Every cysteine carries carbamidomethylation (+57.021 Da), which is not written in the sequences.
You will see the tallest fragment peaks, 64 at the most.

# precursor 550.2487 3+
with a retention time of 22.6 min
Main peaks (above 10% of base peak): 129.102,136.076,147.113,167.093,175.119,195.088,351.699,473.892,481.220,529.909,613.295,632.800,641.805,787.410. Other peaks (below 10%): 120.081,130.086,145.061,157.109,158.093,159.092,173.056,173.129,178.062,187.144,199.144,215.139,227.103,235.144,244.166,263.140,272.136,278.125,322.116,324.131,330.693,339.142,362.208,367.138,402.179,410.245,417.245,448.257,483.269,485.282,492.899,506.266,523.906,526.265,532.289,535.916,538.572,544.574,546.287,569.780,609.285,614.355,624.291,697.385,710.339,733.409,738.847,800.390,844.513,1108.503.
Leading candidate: (carb)-EGHGSSSFDRELER, high
Molecular formula: C66H101N23O27
Monoisotopic mass: 1647.7237 Da
Intensity explained: 57%
Measured neutral mass: 1647.724 Da
Order not fixed by the main ion series: S7-D9, L12-E13
Peak labels:
641.805: y11^2
175.119: y1
473.892: y12^3
351.699: y5^2
613.295: y10^2
195.088: int. GH
167.093: int. GH-CO
632.800: y11-H2O^2
158.093: y1-NH3
738.847: y13^2
546.287: y4
417.245: y3
120.081: imm(F)
339.142: a3
569.780: y9^2
173.056: b1
492.899: y13^3
800.390: y6-NH3
544.574: p-NH3^3
367.138: b3
145.061: a1
710.339: y12^2
526.265: y8^2
272.136: int. DR
157.109: y1-H2O

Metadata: This sample is of Homo sapiens origin. Enzyme used for proteolysis: trypsin. The fragmentation method was HCD.